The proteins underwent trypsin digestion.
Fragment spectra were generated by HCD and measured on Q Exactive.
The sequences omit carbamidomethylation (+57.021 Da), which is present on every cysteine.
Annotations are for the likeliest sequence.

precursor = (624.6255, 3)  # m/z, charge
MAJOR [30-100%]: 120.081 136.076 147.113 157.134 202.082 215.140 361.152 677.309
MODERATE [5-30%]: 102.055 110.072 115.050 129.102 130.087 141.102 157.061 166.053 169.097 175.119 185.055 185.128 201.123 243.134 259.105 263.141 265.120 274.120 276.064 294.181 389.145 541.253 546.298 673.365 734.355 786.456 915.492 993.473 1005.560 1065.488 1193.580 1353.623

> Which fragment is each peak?
y1 (147.113), y2 (294.181), y5 (673.365), y6 (786.456), y7 (915.492), y9 (1193.580), y10 (1353.623), y10(2+) (677.309), b2 (202.082), b3 (259.105), y1-18 (129.102), y1-17 (130.087), b2-17 (185.055), b4-17 (389.145), EL-28 internal (215.140), EL internal (243.134), IC internal (274.120), CD internal (276.064), E immonium (102.055), H immonium (110.072), F immonium (120.081), Y immonium (136.076)

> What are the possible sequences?
SNGFICDYELHELFK (prob. 0.99)

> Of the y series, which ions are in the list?
y1, y2, y5, y6, y7, y9 and y10.

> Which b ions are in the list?
b2 and b3.

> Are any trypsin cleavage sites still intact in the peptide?
The peptide contains none.

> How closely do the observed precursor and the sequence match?
m/z calculated: 624.6259. Resulting error: -0.7 ppm.